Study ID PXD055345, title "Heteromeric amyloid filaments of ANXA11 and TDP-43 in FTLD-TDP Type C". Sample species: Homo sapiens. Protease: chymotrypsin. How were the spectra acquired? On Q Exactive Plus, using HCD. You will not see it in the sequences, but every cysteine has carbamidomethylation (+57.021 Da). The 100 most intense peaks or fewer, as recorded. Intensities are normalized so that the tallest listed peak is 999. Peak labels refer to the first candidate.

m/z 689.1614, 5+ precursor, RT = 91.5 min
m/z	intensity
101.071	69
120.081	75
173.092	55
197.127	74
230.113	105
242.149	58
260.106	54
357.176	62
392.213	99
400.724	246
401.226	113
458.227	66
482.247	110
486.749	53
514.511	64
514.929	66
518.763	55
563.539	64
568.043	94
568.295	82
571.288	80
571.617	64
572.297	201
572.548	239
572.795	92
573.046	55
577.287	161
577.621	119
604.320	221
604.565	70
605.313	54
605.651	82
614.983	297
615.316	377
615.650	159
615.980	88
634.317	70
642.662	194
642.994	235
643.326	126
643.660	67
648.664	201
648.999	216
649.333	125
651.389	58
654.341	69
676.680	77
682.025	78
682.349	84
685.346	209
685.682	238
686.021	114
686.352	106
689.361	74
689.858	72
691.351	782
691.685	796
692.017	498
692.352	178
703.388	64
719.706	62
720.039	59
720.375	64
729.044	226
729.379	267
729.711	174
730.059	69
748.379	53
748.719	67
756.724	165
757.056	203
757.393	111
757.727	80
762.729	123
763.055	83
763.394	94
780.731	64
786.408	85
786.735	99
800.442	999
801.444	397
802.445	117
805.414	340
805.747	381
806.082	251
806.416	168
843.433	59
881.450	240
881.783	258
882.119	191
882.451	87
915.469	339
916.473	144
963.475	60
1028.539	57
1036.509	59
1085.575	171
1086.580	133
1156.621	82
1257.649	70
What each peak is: y5 = 604.320 | y6 = 703.388 | y7 = 800.442 | y7^2+ = 400.724 | y8 = 915.469 | y10 = 1085.575 | y11 = 1156.621 | y12 = 1257.649 | b6^2+ = 392.213 | b15^3+ = 577.287 | b16^3+ = 614.983 | b17^3+ = 648.664 | b18^3+ = 691.351 | b19^3+ = 729.044 | b20^3+ = 762.729 | b21^3+ = 786.408 | b22^3+ = 805.414 | b24^3+ = 881.450 | y2-H2O = 260.106 | int(TA) = 173.092 | int(PV) = 197.127 | int(TQ) = 230.113 | int(QI) = 242.149 | int(AGLD) = 357.176 | int(PVGRIQ) = 651.389 | immonium Q = 101.071 | y7^2+ M+1 = 401.226 | b15^3+ M+1 = 577.621 | b16^3+ M+1 = 615.316 | b16^3+ M+2 = 615.650 | b16^3+ M+3 = 615.980 | b17^3+ M+1 = 648.999 | b17^3+ M+2 = 649.333 | b18^3+ M+1 = 691.685 | b18^3+ M+2 = 692.017 | b18^3+ M+3 = 692.352 | b19^3+ M+1 = 729.379 | b19^3+ M+2 = 729.711 | y7 M+1 = 801.444 | y7 M+2 = 802.445 | b22^3+ M+1 = 805.747 | b22^3+ M+2 = 806.082 | b22^3+ M+3 = 806.416 | b24^3+ M+1 = 881.783 | b24^3+ M+2 = 882.119 | b24^3+ M+3 = 882.451 | y8 M+1 = 916.473 | y10 M+1 = 1086.580
Possible sequences:
- RNQIRDARKACGDSTLTQITAGLDPVGRIQM, 99%
Formula: C141H245N49O47S2; Share of listed intensity explained: 68%; Backbone bonds with an ion: 13 of 30; Source protein: Guanine nucleotide-binding protein G(I)/G(S)/G(T) subunit beta-2 (GNB2, P62879); Cleavage: one end was not made by the enzyme; Order taken from the database: R1-D6, A7-T15, G27-M31